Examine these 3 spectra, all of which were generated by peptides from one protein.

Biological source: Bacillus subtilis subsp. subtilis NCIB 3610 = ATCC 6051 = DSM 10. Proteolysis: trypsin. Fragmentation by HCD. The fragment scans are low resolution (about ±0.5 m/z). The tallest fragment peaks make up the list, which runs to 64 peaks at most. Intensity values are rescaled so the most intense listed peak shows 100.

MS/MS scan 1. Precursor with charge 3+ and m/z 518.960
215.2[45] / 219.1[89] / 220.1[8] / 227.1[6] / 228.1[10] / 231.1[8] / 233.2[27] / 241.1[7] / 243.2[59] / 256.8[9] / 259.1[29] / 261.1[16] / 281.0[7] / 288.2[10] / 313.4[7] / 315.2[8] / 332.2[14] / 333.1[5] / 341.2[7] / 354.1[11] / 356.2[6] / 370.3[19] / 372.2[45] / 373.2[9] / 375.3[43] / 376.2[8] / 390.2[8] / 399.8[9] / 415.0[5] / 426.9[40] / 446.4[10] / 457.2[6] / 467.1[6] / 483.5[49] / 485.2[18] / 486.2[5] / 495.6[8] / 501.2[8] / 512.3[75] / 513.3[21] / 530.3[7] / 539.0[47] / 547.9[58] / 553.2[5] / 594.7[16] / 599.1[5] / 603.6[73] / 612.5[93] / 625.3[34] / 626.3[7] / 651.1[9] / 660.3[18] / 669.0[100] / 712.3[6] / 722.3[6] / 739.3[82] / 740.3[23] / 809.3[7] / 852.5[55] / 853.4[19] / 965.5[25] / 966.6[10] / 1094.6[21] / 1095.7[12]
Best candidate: AFLEELLNIHSLR (0.99)
Assignments: {"y2": 288.2, "y3": 375.3, "y4": 512.3, "y4++": 256.8, "y5": 625.3, "y5++": 313.4, "y6": 739.3, "y6++": 370.3, "y7": 852.5, "y7++": 426.9, "y8": 965.5, "y8++": 483.5, "y9": 1094.6, "y9++": 547.9, "y10++": 612.5, "y11++": 669.0, "y11+++": 446.4, "y12+++": 495.6, "b2": 219.1, "b3": 332.2, "b4++": 231.1, "y6-NH3": 722.3, "b7-H2O++": 399.8, "y11-NH3++ or y11-H2O++": 660.3, "y3 isotope": 376.2, "y4 isotope": 513.3, "y5 isotope": 626.3, "y6 isotope": 740.3, "y7 isotope": 853.4, "y8 isotope": 966.6, "y9 isotope": 1095.7}

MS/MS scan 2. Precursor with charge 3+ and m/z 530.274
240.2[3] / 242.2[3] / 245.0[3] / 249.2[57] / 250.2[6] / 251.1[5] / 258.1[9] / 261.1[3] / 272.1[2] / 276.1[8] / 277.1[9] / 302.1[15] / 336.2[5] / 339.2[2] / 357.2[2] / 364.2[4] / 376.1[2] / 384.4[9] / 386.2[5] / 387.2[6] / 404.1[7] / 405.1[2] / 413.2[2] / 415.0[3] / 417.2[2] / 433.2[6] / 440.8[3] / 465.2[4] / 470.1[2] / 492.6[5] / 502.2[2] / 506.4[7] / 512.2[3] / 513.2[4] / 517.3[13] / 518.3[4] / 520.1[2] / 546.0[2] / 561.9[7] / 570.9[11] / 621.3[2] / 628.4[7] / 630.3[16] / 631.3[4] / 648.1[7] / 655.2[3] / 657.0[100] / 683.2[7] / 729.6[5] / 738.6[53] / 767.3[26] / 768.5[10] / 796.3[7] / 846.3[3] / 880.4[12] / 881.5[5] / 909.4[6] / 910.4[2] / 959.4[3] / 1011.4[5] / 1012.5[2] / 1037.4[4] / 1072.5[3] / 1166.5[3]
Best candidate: LYGDEMLHLLQEK (0.99)
Assignments: {"y2": 276.1, "y3": 404.1, "y4": 517.3, "y5": 630.3, "y6": 767.3, "y6++": 384.4, "y7": 880.4, "y7++": 440.8, "y8": 1011.4, "y9++": 570.9, "y10++": 628.4, "y11++": 657.0, "y12++": 738.6, "b2": 277.1, "b8": 959.4, "b9": 1072.5, "y2-H2O": 258.1, "y3-H2O": 386.2, "y3-NH3": 387.2, "a2": 249.2, "y3 isotope": 405.1, "y4 isotope": 518.3, "y5 isotope": 631.3, "y6 isotope": 768.5, "y7 isotope": 881.5, "y8 isotope": 1012.5}

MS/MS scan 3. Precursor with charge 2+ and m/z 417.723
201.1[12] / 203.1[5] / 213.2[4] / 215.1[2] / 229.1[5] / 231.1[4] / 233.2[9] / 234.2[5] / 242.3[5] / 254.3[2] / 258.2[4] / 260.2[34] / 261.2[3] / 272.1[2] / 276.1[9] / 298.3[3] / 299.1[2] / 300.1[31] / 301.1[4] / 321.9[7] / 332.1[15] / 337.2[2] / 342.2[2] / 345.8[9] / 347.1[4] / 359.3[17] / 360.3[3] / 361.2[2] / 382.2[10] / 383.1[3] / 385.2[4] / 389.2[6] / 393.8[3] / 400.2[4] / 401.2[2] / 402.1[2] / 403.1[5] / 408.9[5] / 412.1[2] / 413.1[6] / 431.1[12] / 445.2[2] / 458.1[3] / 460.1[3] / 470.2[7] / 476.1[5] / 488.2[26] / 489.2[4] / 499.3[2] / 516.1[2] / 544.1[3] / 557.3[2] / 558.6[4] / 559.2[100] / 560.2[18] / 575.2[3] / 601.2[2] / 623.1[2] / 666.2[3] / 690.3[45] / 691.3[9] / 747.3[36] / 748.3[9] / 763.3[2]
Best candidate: SGMAEVIK (0.99)
Assignments: {"y2": 260.2, "y3": 359.3, "y4": 488.2, "y5": 559.2, "y6": 690.3, "y6++": 345.8, "y7": 747.3, "b3": 276.1, "b4": 347.1, "b5": 476.1, "b6": 575.2, "y3-NH3": 342.2, "y4-H2O": 470.2, "b5-H2O": 458.1, "b6-H2O": 557.3, "y3 isotope": 360.3, "y4 isotope": 489.2, "y5 isotope": 560.2, "y6 isotope": 691.3, "y7 isotope": 748.3}

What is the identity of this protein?
3-dehydroquinate synthase (aroB, P31102).

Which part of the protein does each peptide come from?
LYGDEMLHLLQEK (50-62), SGMAEVIK (180-187), AFLEELLNIHSLR (195-207).

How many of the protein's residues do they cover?
A total of 34 of 362 residues (9%).